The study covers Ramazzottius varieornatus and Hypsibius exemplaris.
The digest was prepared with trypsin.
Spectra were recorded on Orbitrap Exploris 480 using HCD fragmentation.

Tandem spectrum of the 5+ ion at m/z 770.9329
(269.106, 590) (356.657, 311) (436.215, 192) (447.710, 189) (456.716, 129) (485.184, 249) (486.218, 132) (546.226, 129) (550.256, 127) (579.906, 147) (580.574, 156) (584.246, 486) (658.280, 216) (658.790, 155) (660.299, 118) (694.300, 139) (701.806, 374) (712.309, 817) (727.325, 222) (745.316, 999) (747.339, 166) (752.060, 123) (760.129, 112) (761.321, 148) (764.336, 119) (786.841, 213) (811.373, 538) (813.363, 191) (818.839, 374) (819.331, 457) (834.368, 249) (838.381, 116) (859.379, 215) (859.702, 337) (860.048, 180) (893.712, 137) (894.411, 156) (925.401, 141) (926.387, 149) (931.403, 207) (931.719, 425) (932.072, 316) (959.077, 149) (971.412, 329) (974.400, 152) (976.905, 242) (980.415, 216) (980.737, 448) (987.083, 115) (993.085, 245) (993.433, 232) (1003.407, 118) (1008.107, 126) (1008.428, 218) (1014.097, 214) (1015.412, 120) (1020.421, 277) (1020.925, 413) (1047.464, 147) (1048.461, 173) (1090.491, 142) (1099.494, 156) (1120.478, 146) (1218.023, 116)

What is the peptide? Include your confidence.
MHTDVQVTM[Oxidation]DTAAGHTVSGGTTM[Oxidation]SSSEQHSSSHSSSR (99%)

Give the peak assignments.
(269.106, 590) [b2] (356.657, 311) [b6^2] (436.215, 192) [y4] (447.710, 189) [b8-18^2] (456.716, 129) [b8^2] (485.184, 249) [b4] (486.218, 132) [y9^2] (546.226, 129) [y15^3] (550.256, 127) [y10^2] (579.906, 147) [y16^3] (580.574, 156) [n/a] (584.246, 486) [b5] (658.280, 216) [y12^2] (658.790, 155) [n/a] (660.299, 118) [y6] (694.300, 139) [b6-18] (701.806, 374) [y13^2] (712.309, 817) [b6] (727.325, 222) [n/a] (745.316, 999) [y14^2] (747.339, 166) [y7] (752.060, 123) [n/a] (760.129, 112) [n/a] (761.321, 148) [n/a] (764.336, 119) [n/a] (786.841, 213) [y15-64^2] (811.373, 538) [b7] (813.363, 191) [n/a] (818.839, 374) [y15^2] (819.331, 457) [n/a] (834.368, 249) [y8] (838.381, 116) [n/a] (859.379, 215) [y26^3] (859.702, 337) [n/a] (860.048, 180) [n/a] (893.712, 137) [n/a] (894.411, 156) [b8-18] (925.401, 141) [n/a] (926.387, 149) [n/a] (931.403, 207) [y28^3] (931.719, 425) [n/a] (932.072, 316) [n/a] (959.077, 149) [n/a] (971.412, 329) [y9] (974.400, 152) [n/a] (976.905, 242) [y19^2] (980.415, 216) [y29^3] (980.737, 448) [n/a] (987.083, 115) [n/a] (993.085, 245) [n/a] (993.433, 232) [n/a] (1003.407, 118) [n/a] (1008.107, 126) [n/a] (1008.428, 218) [n/a] (1014.097, 214) [y30^3] (1015.412, 120) [n/a] (1020.421, 277) [y20^2] (1020.925, 413) [y20^2+i] (1047.464, 147) [n/a] (1048.461, 173) [b21-18^2] (1090.491, 142) [n/a] (1099.494, 156) [y10] (1120.478, 146) [y22^2] (1218.023, 116) [n/a]

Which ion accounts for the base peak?
The identity of the m/z 745.316 peak is y14^2: the last 14 residues (SSSEQHSSSHSSSR), charge 2+.

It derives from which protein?
CAHS12 (RvY_13011-1, A0A1D1VNN8, Ramazzottius varieornatus), residues 257 to 293.